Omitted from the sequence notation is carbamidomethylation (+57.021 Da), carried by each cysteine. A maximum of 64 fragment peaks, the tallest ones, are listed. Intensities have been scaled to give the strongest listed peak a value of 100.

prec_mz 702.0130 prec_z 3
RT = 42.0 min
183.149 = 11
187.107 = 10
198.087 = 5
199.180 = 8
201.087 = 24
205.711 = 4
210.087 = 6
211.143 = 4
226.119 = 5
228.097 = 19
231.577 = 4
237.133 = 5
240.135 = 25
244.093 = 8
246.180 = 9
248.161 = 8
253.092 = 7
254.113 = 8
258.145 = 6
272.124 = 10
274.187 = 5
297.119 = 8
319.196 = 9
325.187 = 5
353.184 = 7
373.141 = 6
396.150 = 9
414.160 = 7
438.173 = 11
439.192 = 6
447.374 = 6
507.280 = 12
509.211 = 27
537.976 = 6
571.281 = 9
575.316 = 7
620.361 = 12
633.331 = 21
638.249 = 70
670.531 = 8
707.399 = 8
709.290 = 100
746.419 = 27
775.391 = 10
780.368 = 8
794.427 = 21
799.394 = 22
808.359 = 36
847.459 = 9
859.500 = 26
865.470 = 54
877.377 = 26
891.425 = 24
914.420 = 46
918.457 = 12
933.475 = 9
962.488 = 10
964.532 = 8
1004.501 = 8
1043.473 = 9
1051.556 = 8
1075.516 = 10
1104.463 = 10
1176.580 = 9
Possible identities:
#1 HDANAEAVSASSVASSLSTATK (prob. 99%)
Modifications: none
Molecular formula: C85H142N26O36
Calculated mass: 2103.0080 Da
Error: +4.4 ppm
Intensity explained: 55%
Cleavages seen: 15 of 21
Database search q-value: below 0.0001
Source protein: Uncharacterized protein (LMXM_27_2305, E9AZD7)
Position in protein: 33-54
Order not shown by the fragments: H1-D2, A3-N4, S9-S11, S18-T19, T21-K22
Peak labels:
248.161 y2
319.196 y3
507.280 y5
620.361 y6
707.399 y7
794.427 y8
865.470 y9
964.532 y10
1051.556 y11
253.092 b2
438.173 b4
509.211 b5
638.249 b6
709.290 b7
808.359 b8
847.459 y9-H2O
877.377 b9-H2O
439.192 b9-H2O 2+
780.368 a8
187.107 int VS
201.087 int AE
240.135 int AVS-H2O
254.113 int AEA-H2O
258.145 int AVS
272.124 int AEA

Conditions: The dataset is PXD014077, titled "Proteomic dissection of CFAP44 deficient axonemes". Organism(s): Leishmania mexicana MHOM/GT/2001/U1103. Sample details: strain: MHOM/GT/2001/U1103 Cas9 T7; material: flagellar skeletons (axonemes) of promastigotes; genotype: parental (Cas9 T7); extract: detergent- and salt-insoluble flagellar skeleton fraction. Digested with trypsin. The instrument in this experiment was Q Exactive; ions were fragmented by HCD.